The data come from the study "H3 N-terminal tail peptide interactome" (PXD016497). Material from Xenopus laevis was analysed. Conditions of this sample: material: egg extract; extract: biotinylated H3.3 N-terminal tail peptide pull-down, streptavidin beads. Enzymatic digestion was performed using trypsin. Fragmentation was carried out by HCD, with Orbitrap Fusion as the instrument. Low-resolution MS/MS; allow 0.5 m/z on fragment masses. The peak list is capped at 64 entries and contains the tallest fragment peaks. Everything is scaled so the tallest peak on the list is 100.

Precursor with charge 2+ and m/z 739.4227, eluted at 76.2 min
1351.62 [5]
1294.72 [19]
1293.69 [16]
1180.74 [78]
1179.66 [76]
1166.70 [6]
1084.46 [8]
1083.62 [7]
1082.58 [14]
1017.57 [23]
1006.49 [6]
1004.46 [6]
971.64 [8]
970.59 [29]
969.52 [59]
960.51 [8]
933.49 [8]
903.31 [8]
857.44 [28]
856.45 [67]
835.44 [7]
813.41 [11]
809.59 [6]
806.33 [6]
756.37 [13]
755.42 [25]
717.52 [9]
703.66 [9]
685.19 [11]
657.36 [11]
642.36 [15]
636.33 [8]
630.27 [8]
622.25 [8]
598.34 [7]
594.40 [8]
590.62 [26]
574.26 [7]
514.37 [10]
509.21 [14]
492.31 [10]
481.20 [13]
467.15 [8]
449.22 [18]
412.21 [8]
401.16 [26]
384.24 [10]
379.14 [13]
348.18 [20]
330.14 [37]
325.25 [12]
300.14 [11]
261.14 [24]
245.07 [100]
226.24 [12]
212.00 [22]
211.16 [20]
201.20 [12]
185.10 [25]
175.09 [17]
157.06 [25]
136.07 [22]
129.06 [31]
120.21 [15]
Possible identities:
#1 SPNPLLTLQLPER (secure, 99%)
Formula: C66H112N18O20; Calculated monoisotopic mass: 1476.8300 Da; Bond coverage: 10 of 12; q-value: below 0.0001; From protein: Rae1 protein homolog (XELAEV_18043499mg, A0A974H2F2); Location: 160-172; Taxon: Xenopus laevis; Neutral mass: 1476.831 Da
What each peak is:
1351.62 [5] unassigned
1294.72 [19] unassigned
1293.69 [16] y11
1180.74 [78] unassigned
1179.66 [76] y10
1166.70 [6] unassigned
1084.46 [8] unassigned
1083.62 [7] y9 isotope
1082.58 [14] y9
1017.57 [23] unassigned
1006.49 [6] unassigned
1004.46 [6] unassigned
971.64 [8] unassigned
970.59 [29] y8 isotope
969.52 [59] y8
960.51 [8] unassigned
933.49 [8] unassigned
903.31 [8] unassigned
857.44 [28] y7 isotope
856.45 [67] y7
835.44 [7] unassigned
813.41 [11] unassigned
809.59 [6] unassigned
806.33 [6] unassigned
756.37 [13] y6 isotope
755.42 [25] y6
717.52 [9] unassigned
703.66 [9] unassigned
685.19 [11] unassigned
657.36 [11] unassigned
642.36 [15] y5
636.33 [8] unassigned
630.27 [8] unassigned
622.25 [8] b6
598.34 [7] unassigned
594.40 [8] a6
590.62 [26] y10++
574.26 [7] unassigned
514.37 [10] y4
509.21 [14] b5
492.31 [10] b5-NH3
481.20 [13] a5
467.15 [8] unassigned
449.22 [18] unassigned
412.21 [8] unassigned
401.16 [26] y3
384.24 [10] y3-NH3
379.14 [13] b4-NH3
348.18 [20] unassigned
330.14 [37] unassigned
325.25 [12] unassigned
300.14 [11] unassigned
261.14 [24] unassigned
245.07 [100] unassigned
226.24 [12] unassigned
212.00 [22] unassigned
211.16 [20] unassigned
201.20 [12] unassigned
185.10 [25] b2
175.09 [17] y1
157.06 [25] a2 or y1-H2O
136.07 [22] unassigned
129.06 [31] unassigned
120.21 [15] unassigned